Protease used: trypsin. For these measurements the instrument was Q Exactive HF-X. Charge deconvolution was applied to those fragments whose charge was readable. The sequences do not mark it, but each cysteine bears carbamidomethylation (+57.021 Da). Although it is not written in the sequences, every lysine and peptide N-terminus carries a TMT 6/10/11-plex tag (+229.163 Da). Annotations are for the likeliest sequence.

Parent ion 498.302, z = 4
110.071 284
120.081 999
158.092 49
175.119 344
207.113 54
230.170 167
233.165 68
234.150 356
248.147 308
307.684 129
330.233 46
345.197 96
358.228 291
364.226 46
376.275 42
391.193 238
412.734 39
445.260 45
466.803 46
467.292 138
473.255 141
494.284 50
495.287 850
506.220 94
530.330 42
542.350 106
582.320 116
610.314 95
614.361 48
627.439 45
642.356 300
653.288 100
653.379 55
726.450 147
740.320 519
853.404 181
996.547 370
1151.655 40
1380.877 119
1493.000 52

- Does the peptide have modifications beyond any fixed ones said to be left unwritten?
  No modifications to list.

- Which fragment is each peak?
  175.119 y(1) +R
530.330 y(4) +IIE
726.450 y(6) +PV
1380.877 y(10)
345.197 b(1) +D
473.255 b(2) +Q
610.314 b(3) +H
1151.655 b(6) +PSK
158.092 y(1)-NH3
445.260 a(2)
582.320 a(3)
542.350 int(PSK)
110.071 imm H
230.170 intact tag

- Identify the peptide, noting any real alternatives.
  DQHPSKIPVIIER 99%